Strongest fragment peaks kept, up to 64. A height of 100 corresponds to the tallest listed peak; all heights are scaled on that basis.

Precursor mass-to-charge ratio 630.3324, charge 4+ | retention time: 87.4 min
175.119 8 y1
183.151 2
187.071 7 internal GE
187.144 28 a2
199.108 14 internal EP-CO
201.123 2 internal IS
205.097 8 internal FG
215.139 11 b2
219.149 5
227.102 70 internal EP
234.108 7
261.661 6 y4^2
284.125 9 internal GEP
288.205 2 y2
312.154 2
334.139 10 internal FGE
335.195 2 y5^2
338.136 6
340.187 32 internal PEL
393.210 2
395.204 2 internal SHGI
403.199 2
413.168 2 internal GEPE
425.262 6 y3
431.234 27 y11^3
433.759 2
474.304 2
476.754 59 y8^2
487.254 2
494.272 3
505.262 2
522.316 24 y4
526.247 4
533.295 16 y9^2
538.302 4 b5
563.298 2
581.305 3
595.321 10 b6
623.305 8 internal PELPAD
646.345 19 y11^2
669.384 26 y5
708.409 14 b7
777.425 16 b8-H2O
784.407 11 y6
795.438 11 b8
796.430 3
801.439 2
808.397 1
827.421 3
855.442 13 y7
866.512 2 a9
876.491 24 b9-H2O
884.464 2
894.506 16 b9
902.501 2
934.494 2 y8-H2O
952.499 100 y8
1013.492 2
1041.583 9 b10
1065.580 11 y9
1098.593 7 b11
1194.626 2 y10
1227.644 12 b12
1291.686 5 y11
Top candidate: TIVSHGISVFGEPELPADFPHLR
Match confidence: very strong
Explained intensity: 92% | Backbone bonds with an ion: 19 of 22 | Source protein: Extracellular solute-binding protein, family 5 (Pden_1807, A1B310) | Protein positions: 77-99 | Taxon: Paracoccus denitrificans

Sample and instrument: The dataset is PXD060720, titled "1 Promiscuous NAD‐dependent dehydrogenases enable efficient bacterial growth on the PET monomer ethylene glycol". organism=Paracoccus denitrificans SD1. Sample details: material: cells. The proteins were cleaved with trypsin. Note that the data were acquired on Orbitrap Exploris 480 with HCD fragmentation.